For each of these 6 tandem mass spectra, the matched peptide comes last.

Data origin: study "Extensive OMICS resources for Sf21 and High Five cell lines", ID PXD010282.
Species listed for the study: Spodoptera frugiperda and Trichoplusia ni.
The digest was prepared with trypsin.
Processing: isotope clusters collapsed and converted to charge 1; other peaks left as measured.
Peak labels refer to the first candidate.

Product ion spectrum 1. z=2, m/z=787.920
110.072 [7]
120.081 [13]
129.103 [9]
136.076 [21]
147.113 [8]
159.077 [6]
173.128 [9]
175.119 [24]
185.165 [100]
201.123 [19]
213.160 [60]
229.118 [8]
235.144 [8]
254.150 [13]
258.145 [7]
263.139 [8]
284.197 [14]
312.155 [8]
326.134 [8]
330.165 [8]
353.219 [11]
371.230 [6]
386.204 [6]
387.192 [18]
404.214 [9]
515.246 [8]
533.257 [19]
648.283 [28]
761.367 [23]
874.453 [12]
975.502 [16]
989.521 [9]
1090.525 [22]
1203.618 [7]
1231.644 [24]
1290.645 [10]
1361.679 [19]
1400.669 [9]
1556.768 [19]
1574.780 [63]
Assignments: y1+ +K = 147.113 | y3+ +QE = 404.214 | y4+ +E = 533.257 | y5+ +D = 648.283 | y6+ +I = 761.367 | y7+ +L = 874.453 | y8+ +T = 975.502 | y9+ +D = 1090.525 | y10+ +L = 1203.618 | y11+ +S = 1290.645 | y12+ +A = 1361.679 | b2+ +VI = 213.160 | b3+ +A = 284.197 | b4+ +S = 371.230 | y1-H2O+ = 129.103 | y2-H2O+ = 258.145 | y3-H2O+ = 386.204 | y3-NH3+ = 387.192 | y4-H2O+ = 515.246 | b4-H2O+ = 353.219 | a2+ = 185.165 | int(AS) = 159.077 | int(SL-CO) = 173.128 | int(SL) = 201.123 | int(LD) = 229.118 | int(LDT-H2O) = 312.155 | int(LDT) = 330.165
Best candidate: VIASLDTLIDEQEK at M+1 0.99

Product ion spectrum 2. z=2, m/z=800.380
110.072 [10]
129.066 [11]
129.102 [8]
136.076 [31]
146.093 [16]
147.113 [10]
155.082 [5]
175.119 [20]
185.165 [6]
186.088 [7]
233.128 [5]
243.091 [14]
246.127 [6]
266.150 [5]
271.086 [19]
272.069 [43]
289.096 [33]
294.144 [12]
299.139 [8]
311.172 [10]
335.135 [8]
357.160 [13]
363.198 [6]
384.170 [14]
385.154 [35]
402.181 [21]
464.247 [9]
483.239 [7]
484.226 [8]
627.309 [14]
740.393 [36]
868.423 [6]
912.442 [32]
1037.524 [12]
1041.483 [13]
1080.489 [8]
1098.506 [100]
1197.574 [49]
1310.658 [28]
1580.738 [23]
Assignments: y1+ +R = 175.119 | y3+ +ST = 363.198 | y4+ +T = 464.247 | y5+ +Y = 627.309 | y6+ +I = 740.393 | y8+ +GD = 912.442 | y9+ +E = 1041.483 | y10+ +G = 1098.506 | y11+ +V = 1197.574 | y12+ +L = 1310.658 | b2+ +QC[+57.0215] = 289.096 | b3+ +L = 402.181 | y10-H2O+ = 1080.489 | b2-H2O+ = 271.086 | b2-NH3+ = 272.069 | b3-H2O+ = 384.170 | b3-NH3+ = 385.154 | b4-H2O+ = 483.239 | b4-NH3+ = 484.226 | immonium Y = 136.076
Best candidate: QC[+57.0215]LVGEGDIYTSTR at M+1 0.99

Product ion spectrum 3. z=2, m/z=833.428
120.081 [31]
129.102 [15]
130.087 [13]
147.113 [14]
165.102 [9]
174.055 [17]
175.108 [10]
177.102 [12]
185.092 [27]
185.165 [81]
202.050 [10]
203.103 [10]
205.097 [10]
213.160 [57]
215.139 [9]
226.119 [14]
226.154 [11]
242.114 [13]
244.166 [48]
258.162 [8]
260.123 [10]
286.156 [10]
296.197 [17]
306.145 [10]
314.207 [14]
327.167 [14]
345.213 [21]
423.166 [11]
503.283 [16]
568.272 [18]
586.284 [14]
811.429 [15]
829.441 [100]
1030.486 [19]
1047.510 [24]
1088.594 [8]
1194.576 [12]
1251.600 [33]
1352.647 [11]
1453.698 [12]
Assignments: y1+ +K = 147.113 | y2+ +P = 244.166 | y3+ +T = 345.213 | y5+ +SA = 503.283 | y8+ +PTQ = 829.441 | y9+ +W[+31.9898] = 1047.510 | y10+ +F = 1194.576 | y11+ +G = 1251.600 | y12+ +T = 1352.647 | y13+ +T = 1453.698 | b2+ +VL = 213.160 | b3+ +T = 314.207 | y1-H2O+ = 129.102 | y1-NH3+ = 130.087 | y2-H2O+ = 226.154 | y8-H2O+ = 811.429 | y9-NH3+ = 1030.486 | b3-H2O+ = 296.197 | a2+ = 185.165 | int(TT-CO) = 175.108 | int(GF-CO) = 177.102 | int(TT-H2O) = 185.092 | int(TT) = 203.103 | int(GF) = 205.097 | int(LT) = 215.139 | int(TTG-H2O) = 242.114 | int(TTG) = 260.123 | int(TGF) = 306.145 | int(PTQ) = 327.167 | int(GFW[+31.9898]) = 423.166 | int(PTQSAT) = 586.284 | immonium F = 120.081
Best candidate: VLTTGFW[+31.9898]PTQSATPK 0.90

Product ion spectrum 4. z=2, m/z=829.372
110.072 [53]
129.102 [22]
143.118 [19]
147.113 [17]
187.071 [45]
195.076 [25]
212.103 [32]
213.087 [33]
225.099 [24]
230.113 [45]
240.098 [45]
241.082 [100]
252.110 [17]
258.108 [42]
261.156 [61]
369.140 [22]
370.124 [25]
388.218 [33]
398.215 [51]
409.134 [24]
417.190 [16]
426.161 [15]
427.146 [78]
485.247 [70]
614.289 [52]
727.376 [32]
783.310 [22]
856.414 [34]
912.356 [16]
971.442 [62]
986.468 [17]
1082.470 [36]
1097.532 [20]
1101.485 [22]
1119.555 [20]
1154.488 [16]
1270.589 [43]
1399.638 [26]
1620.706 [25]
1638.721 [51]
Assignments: y1+ +K = 147.113 | y2+ +N = 261.156 | y3+ +H = 398.215 | y4+ +S = 485.247 | y5+ +E = 614.289 | y6+ +I = 727.376 | y7+ +E = 856.414 | y8+ +D = 971.442 | y11+ +GLE = 1270.589 | y12+ +E = 1399.638 | b2+ +QE = 258.108 | y1-H2O+ = 129.102 | y9-H2O+ = 1082.470 | b2-H2O+ = 240.098 | b2-NH3+ = 241.082 | b3-H2O+ = 369.140 | b3-NH3+ = 370.124 | b4-H2O+ = 426.161 | b4-NH3+ = 427.146 | b7-H2O+ = 783.310 | b8-H2O+ = 912.356 | b10-H2O+ = 1154.488 | a2+ = 230.113 | int(EG) = 187.071 | int(SH) = 225.099 | int(HN) = 252.110 | immonium H = 110.072
Best candidate: QEEGLEDEIESHNK at M+1 0.99

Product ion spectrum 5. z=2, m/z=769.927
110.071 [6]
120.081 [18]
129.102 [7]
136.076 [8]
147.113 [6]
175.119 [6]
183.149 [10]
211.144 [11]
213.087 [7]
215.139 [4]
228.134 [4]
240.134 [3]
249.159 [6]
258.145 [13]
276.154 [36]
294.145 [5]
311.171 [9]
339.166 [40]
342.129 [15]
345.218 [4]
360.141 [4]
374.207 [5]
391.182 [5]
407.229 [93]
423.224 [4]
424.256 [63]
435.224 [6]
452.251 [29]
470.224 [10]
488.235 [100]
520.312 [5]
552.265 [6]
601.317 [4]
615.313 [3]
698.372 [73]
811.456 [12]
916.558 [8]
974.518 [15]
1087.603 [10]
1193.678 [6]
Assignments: y1+ +K = 147.113 | y2+ +E = 276.154 | y3+ +D = 391.182 | y4+ +P = 488.235 | y5+ +L = 601.317 | y6+ +P = 698.372 | y7+ +I = 811.456 | y8+ +Y = 974.518 | y9+ +I = 1087.603 | b3+ +LD[-18.0106]Q = 339.166 | b4+ +L = 452.251 | y1-H2O+ = 129.102 | y2-H2O+ = 258.145 | y4-H2O+ = 470.224 | b4-NH3+ = 435.224 | a3+ = 311.171 | a4+ = 424.256 | int(IP-CO) = 183.149 | int(IP) = 211.144 | int(PD) = 213.087 | int(PDE) = 342.129 | int(YIP) = 374.207 | int(PLPD) = 423.224 | int(PLPDE) = 552.265 | immonium Y = 136.076
Best candidate: LD[-18.0106]QLIYIPLPDEK 0.85

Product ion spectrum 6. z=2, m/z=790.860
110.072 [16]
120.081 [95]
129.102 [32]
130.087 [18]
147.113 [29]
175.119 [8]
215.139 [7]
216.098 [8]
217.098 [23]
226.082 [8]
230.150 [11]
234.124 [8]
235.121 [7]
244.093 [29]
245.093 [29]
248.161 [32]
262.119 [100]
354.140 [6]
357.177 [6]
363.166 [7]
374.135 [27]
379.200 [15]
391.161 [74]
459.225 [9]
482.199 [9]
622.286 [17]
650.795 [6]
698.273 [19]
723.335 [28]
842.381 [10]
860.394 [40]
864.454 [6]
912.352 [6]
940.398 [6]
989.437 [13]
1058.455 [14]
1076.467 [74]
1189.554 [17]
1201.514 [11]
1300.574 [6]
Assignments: y1+ +K = 147.113 | y2+ +T = 248.161 | y3+ +M = 379.200 | y5+ +NE = 622.286 | y6+ +T = 723.335 | y7+ +H = 860.394 | y8+ +E = 989.437 | y9+ +S = 1076.467 | y10+ +I = 1189.554 | b2+ +FN = 262.119 | b3+ +E = 391.161 | b10+ = 1201.514 | y1-H2O+ = 129.102 | y1-NH3+ = 130.087 | y2-H2O+ = 230.150 | y7-H2O+ = 842.381 | y9-H2O+ = 1058.455 | y11-H2O+ = 1300.574 | y11-H2O++ = 650.795 | b2-NH3+ = 245.093 | b3-NH3+ = 374.135 | a2+ = 234.124 | a3+ = 363.166 | int(TN) = 216.098 | int(NE-H2O) = 226.082 | int(NE) = 244.093 | int(SEH) = 354.140 | int(NEI) = 357.177 | int(EHTN) = 482.199 | immonium H = 110.072 | immonium F = 120.081
Best candidate: FNEISEHTNEMTK at M+1 0.99